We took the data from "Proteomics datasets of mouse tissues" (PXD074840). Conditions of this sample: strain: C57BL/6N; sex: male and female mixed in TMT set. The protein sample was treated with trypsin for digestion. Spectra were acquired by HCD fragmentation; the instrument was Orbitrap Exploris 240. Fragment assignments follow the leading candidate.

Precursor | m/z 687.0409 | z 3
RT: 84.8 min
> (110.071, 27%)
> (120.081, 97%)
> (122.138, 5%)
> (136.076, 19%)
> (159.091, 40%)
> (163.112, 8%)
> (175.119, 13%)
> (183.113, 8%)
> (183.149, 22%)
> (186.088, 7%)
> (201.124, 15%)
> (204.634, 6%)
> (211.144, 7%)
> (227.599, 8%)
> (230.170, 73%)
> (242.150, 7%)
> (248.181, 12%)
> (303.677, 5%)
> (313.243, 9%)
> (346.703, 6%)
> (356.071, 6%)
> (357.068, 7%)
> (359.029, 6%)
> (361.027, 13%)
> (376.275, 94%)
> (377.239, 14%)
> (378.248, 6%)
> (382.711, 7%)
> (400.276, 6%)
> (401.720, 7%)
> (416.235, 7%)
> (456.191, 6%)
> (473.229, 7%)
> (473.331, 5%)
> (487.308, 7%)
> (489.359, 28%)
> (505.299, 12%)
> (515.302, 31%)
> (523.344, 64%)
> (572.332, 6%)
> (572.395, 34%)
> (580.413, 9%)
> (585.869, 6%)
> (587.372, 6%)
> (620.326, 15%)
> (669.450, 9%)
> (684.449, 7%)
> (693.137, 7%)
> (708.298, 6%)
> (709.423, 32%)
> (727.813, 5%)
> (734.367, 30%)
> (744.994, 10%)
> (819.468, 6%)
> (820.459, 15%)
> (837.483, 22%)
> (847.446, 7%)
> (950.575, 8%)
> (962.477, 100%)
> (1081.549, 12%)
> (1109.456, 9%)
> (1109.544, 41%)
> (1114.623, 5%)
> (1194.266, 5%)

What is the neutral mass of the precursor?
Evaluating 3 × (m/z − 1.00728) gives 2058.101 Da.

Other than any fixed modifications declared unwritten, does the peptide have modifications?
Yes, it carries a TMT 6/10/11-plex tag on the N-terminus and a TMT 6/10/11-plex tag on K12.

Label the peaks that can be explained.
962.477: b6, 120.081: imm. F, 376.275: y1, 230.170: whole tag, 523.344: y2, 1109.544: b7, 159.091: imm. W, 709.423: y3, 734.367: b4, 837.483: y4, 620.326: b3, 820.459: y4-NH3, 377.239: b1, 1081.549: a7, 505.299: b2, 847.446: b5, 242.150: internal IQ, 819.468: y4-H2O, 346.703: y3-NH3^2

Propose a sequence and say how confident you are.
[TMT6plex]-FQDNLDFIQWFK[TMT6plex]
Estimated probability: 99%
Could also be: -

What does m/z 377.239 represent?
Identity of m/z 377.239: b1 - the first residue (F), charge 1+.